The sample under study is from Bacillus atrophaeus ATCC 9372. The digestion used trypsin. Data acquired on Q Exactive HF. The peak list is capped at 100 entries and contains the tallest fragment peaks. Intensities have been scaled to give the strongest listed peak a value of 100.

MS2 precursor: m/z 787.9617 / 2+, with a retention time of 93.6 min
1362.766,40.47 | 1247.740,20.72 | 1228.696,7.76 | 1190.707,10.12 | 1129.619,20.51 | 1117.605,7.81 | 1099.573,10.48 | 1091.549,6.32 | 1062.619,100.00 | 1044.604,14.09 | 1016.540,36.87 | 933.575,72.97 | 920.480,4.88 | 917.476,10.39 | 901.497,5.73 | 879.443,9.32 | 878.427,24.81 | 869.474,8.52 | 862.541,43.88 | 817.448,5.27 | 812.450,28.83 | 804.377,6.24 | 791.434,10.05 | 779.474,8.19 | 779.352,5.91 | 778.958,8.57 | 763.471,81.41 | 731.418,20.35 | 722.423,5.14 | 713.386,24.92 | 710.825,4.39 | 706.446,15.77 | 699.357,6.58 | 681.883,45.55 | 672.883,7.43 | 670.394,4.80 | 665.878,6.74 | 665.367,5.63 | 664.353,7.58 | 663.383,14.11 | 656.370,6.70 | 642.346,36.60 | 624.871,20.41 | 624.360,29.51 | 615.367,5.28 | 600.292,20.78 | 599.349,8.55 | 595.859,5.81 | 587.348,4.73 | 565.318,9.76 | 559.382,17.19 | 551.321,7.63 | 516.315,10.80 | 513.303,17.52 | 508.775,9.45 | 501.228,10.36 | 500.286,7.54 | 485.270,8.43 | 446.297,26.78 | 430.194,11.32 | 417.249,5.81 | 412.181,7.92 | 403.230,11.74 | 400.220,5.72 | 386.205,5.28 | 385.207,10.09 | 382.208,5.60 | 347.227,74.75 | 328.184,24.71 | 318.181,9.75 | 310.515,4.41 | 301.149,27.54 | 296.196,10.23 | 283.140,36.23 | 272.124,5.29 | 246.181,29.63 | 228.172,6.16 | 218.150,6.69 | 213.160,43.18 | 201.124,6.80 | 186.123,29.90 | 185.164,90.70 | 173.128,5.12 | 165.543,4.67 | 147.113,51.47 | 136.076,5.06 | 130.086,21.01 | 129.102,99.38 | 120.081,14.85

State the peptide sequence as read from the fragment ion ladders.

A neutral mass of 1573.909 Da follows from the precursor at m/z 787.9617 with charge 2+.

y ions read from the C-terminal end; the starting point is water plus a proton (19.018):
y1 147.113: +128.095 = K
y2 246.181: +99.068 = V
y3 347.227: +101.046 = T
y4 446.297: +99.070 = V
y5 559.382: +113.085 = L/I
y6 706.446: +147.064 = F
y7 763.471: +57.025 = G
y8 862.541: +99.070 = V
y9 933.575: +71.034 = A
y10 1062.619: +129.044 = E
y11 1190.707: +128.088 = K
y12 1247.740: +57.033 = G
y13 1362.766: +115.026 = D
Delta (MH+ - last y): 212.15 = maybe L/I + V; order not shown

b series, N-terminal residue first, counted from a proton (1.007):
b2 213.160: +212.153 = maybe L/I + V; order not shown
b3 328.184: +115.024 = D
b4 385.207: +57.023 = G
b5 513.303: +128.096 = K
b6 642.346: +129.043 = E
b7 713.386: +71.040 = A
b8 812.450: +99.064 = V
b9 869.474: +57.024 = G
b10 1016.540: +147.066 = F
b11 1129.619: +113.079 = L/I
b12 1228.696: +99.077 = V
Step from the last b ion to MH+ less water: 328.21 = a stretch of undetermined residues

The steps fix <212.153>DGKEAVGFLVTVK, where a mass stands for residues that they leave open. Leu and Ile weigh the same, so both are written L.

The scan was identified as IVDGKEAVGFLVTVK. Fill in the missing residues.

The gap of 212.153 is IV, calculated 212.152.
The peptide's calculated mass is 1573.908 Da.

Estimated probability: 99%
Peak assignments: 1062.619 (y10), 129.102 (y1-H2O), 185.164 (a2), 763.471 (y7), 347.227 (y3), 933.575 (y9), 147.113 (y1), 681.883 (y13^2), 862.541 (y8), 213.160 (b2), 1362.766 (y13), 1016.540 (b10), 642.346 (b6), 186.123 (int. GK), 246.181 (y2), 812.450 (b8), 301.149 (int. DGK), 446.297 (y4), 713.386 (b7), 328.184 (b3), 130.086 (y1-NH3), 1247.740 (y12), 1129.619 (b11), 731.418 (y14^2), 513.303 (b5), 559.382 (y5), 706.446 (y6), 120.081 (F immonium), 1044.604 (y10-H2O), 430.194 (int. DGKE), 1190.707 (y11), 385.207 (b4), 565.318 (b11^2), 318.181 (int. GFL), 508.775 (b10^2), 778.958 (precursor-H2O^2), 869.474 (b9), 1228.696 (b12), 672.883 (y13-H2O^2), 201.124 (int. VT), 656.370 (b13-H2O^2), 228.172 (y2-H2O), 595.859 (y11^2), 417.249 (int. VGFL), 400.220 (int. VDGK), 665.367 (b13^2), 272.124 (int. VDG), 386.205 (int. GKEA), 615.367 (y12-H2O^2), 722.423 (y14-H2O^2), 173.128 (int. VT-CO), 587.348 (y11-NH3^2)